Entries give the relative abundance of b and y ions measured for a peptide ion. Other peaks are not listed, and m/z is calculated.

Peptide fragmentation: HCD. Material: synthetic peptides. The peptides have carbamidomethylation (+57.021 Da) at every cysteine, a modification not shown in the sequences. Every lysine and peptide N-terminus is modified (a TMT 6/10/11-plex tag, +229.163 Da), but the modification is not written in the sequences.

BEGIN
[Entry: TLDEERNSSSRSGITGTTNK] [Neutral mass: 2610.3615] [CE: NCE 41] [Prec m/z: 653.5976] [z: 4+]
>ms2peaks
331.218, 20 = b_1
376.276, 36 = y_1
444.302, 14 = b_2
487.261, 9 = b_6 2+
490.319, 46 = y_2
502.257, 10 = b_11 3+
544.283, 7 = b_7 2+
550.274, 4 = b_13 3+
559.329, 100 = b_3
591.366, 37 = y_3
598.992, 21 = y_15 3+
631.315, 9 = b_9 2+
632.365, 10 = y_10 2+
642.006, 53 = y_16 3+
674.341, 4 = b_17 3+
674.831, 7 = b_10 2+
675.881, 4 = y_11 2+
685.021, 51 = y_17 3+
688.371, 49 = b_4
692.414, 13 = y_4
719.397, 9 = y_12 2+
723.363, 4 = y_18 3+
746.038, 6 = b_19 3+
749.435, 24 = y_5
761.058, 7 = y_19 3+
762.913, 13 = y_13 2+
817.414, 29 = b_5
819.934, 24 = y_14 2+
824.908, 4 = b_13 2+
850.483, 24 = y_6
931.974, 4 = b_15 2+
END

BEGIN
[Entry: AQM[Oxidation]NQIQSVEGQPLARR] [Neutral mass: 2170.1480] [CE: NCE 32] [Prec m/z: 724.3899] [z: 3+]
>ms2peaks
175.119, 40 = y_1
306.701, 20 = y_5 2+
399.241, 100 = y_7 2+
END

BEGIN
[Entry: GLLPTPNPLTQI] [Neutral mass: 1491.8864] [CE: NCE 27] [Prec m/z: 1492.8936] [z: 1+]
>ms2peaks
400.276, 13 = b_2
513.360, 72 = b_3
571.345, 28 = y_5
610.413, 5 = b_4
711.460, 92 = b_5
782.441, 56 = y_7
883.488, 3 = y_8
922.556, 91 = b_7
980.541, 100 = y_9
1093.625, 31 = y_10
1132.693, 34 = b_9
1206.709, 6 = y_11
1233.740, 38 = b_10
1361.799, 39 = b_11
END

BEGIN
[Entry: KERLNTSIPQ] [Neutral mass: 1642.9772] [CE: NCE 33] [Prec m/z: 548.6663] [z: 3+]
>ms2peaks
147.076, 19 = y_1
244.129, 100 = y_2
600.877, 3 = b_6 2+
644.393, 81 = b_7 2+
700.935, 78 = b_8 2+
END

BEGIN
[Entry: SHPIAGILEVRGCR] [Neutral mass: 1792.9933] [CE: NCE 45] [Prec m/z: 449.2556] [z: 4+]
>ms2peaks
175.119, 63 = y_1
227.634, 6 = b_2 2+
274.640, 2 = y_4 2+
276.161, 3 = b_3 2+
317.202, 95 = b_1
324.174, 25 = y_5 2+
332.703, 3 = b_4 2+
335.150, 3 = y_2
392.171, 22 = y_3
396.732, 4 = b_6 2+
445.237, 7 = y_7 2+
454.261, 100 = b_2
530.290, 8 = y_9 2+
565.809, 21 = y_10 2+
622.351, 5 = y_11 2+
776.383, 2 = y_6
792.457, 3 = b_6
END

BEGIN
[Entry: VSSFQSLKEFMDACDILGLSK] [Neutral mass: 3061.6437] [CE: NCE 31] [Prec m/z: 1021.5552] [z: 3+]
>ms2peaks
329.239, 26 = b_1
376.276, 21 = y_1
416.271, 9 = b_2
463.308, 34 = y_2
503.303, 6 = b_3
576.392, 17 = y_3
633.413, 67 = y_4
650.371, 6 = b_4
668.405, 17 = b_8 2+
732.927, 31 = b_9 2+
746.497, 41 = y_5
778.430, 9 = b_5
806.461, 23 = b_10 2+
859.581, 45 = y_6
865.462, 7 = b_6
871.981, 21 = b_11 2+
929.495, 100 = b_12 2+
965.013, 22 = b_13 2+
974.608, 12 = y_7
978.546, 8 = b_7
1043.060, 8 = y_14 2+
1045.029, 9 = b_14 2+
1099.602, 3 = y_15 2+
1102.542, 67 = b_15 2+
1134.639, 14 = y_8
1143.118, 8 = y_16 2+
1159.084, 24 = b_16 2+
1205.676, 46 = y_9
1207.147, 4 = y_17 2+
1215.626, 20 = b_17 2+
1244.137, 10 = b_18 2+
1280.681, 3 = y_18 2+
1300.679, 9 = b_19 2+
1320.703, 13 = y_10
1324.197, 3 = y_19 2+
1344.195, 3 = b_20 2+
1367.713, 16 = y_20 2+
1451.744, 5 = y_11
1464.846, 2 = b_9
END